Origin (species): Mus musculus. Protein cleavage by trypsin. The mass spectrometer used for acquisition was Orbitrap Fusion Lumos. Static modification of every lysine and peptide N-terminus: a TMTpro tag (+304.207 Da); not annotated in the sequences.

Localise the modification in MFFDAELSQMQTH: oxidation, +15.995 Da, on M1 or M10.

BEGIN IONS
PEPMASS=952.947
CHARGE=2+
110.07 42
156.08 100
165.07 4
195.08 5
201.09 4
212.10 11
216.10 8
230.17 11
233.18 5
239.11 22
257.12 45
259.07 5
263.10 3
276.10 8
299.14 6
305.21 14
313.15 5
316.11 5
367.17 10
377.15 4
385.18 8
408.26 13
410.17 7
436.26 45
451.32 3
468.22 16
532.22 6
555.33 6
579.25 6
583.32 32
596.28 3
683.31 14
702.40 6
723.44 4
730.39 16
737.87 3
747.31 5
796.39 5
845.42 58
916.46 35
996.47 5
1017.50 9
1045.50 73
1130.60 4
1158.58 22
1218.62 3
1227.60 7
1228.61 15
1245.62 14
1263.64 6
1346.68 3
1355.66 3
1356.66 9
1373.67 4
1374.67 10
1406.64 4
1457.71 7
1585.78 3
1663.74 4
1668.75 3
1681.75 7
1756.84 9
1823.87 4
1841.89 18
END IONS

MFFDAELSQM(ox)QTH, modified at M10. M10, not M1, is consistent with b(1)+ at 436.26, b(4)+ at 845.42 and b(6)+ at 1045.50.

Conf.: confident
Fragment ions: [(110.07, "imm. H"), (156.08, "y(1)+"), (201.09, "int. AE"), (216.10, "int. SQ"), (239.11, "y(2)-H2O+"), (257.12, "y(2)+"), (263.10, "int. FD"), (276.10, "int. QM(ox)"), (305.21, "tag ion"), (316.11, "int. DAE"), (367.17, "y(3)-H2O+"), (377.15, "int. M(ox)QT"), (385.18, "y(3)+"), (408.26, "a(1)+"), (410.17, "int. FFD"), (436.26, "b(1)+"), (468.22, "y(4)-CH4SO+"), (532.22, "y(4)+"), (555.33, "a(2)+"), (579.25, "y(10)-H2O++"), (583.32, "b(2)+"), (596.28, "y(5)-CH4SO+"), (683.31, "y(6)-CH4SO+"), (702.40, "a(3)+"), (730.39, "b(3)+"), (747.31, "y(6)+"), (796.39, "y(7)-CH4SO+"), (845.42, "b(4)+"), (916.46, "b(5)+"), (996.47, "y(9)-CH4SO+"), (1017.50, "a(6)+"), (1045.50, "b(6)+"), (1158.58, "b(7)+"), (1227.60, "b(8)-H2O+"), (1245.62, "b(8)+"), (1355.66, "b(9)-H2O+"), (1373.67, "b(9)+")]